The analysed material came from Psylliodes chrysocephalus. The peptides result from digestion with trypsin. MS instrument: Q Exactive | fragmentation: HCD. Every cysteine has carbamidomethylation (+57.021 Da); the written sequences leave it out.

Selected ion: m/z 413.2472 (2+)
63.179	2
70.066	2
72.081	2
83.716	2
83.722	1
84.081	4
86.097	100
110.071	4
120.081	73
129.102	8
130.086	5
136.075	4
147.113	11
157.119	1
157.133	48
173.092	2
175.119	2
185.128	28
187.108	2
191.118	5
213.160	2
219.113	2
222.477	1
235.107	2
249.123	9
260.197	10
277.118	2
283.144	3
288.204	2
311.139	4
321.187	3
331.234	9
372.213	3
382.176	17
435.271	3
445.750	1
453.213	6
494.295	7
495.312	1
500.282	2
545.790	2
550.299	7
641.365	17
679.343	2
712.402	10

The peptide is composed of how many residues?
Residues: 7.

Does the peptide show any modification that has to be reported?
Nope.

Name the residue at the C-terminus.
Lysine [K].

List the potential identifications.
LAFYAIK
Confidence in the match: secure

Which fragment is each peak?
imm. K-NH3 (84.081), imm. L/I (86.097), imm. F (120.081), y1-H2O (129.102), y1-NH3 (130.086), imm. Y (136.075), y1 (147.113), a2 (157.133), b2 (185.128), int. AF-CO (191.118), int. AF (219.113), int. YA (235.107), y2 (260.197), int. FY-CO (283.144), int. FY (311.139), y5 2+ (321.187), y3 (331.234), int. AFY (382.176), int. AFYA (453.213), y4 (494.295), y5 (641.365), y6 (712.402)

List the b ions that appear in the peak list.
b2.

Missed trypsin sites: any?
It has none.

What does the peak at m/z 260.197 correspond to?
The signal at m/z 260.197 corresponds to y2, namely the last 2 residues (IK), charge 1+.

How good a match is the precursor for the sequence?
Expected m/z 413.2471; deviation +0.3 ppm.